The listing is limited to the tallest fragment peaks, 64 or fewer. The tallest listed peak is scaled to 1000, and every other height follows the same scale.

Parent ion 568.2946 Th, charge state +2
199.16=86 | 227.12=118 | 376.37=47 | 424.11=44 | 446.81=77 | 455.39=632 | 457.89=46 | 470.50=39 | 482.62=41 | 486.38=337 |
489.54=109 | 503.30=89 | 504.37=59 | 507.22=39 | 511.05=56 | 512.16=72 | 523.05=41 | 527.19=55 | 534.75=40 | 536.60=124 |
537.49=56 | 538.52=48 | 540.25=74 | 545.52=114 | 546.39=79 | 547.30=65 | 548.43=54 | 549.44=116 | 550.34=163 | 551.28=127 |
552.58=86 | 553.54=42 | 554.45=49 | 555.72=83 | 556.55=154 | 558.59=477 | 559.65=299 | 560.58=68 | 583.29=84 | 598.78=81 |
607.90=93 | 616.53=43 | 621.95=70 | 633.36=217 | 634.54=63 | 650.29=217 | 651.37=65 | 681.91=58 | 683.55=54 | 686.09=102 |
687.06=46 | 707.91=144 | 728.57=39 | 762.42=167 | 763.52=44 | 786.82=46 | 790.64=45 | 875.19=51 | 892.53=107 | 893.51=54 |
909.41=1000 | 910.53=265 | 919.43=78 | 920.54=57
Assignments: 486.38 is y4, 633.36 is y5 +M(ox), 762.42 is y6 +E, 909.41 is y7 +F, 455.39 is y7(2+), 227.12 is b2 +LI, 503.30 is b4 +FE, 650.29 is b5 +M(ox), 199.16 is a2, 634.54 is y5 iso1, 651.37 is b5 iso1, 763.52 is y6 iso1, 910.53 is y7 iso1
ID: LIFEM(ox)PQNK (0.99)
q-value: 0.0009
Order not fixed by the main ion series: P6-K9

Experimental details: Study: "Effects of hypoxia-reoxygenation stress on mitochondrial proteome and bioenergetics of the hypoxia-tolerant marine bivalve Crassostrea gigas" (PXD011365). The origin of the sample is Magallana gigas. The sample: material: gill mitochondria. Proteins were subjected to digestion with trypsin. Fragmentation = CID. Low-resolution MS/MS; allow 0.5 m/z on fragment masses.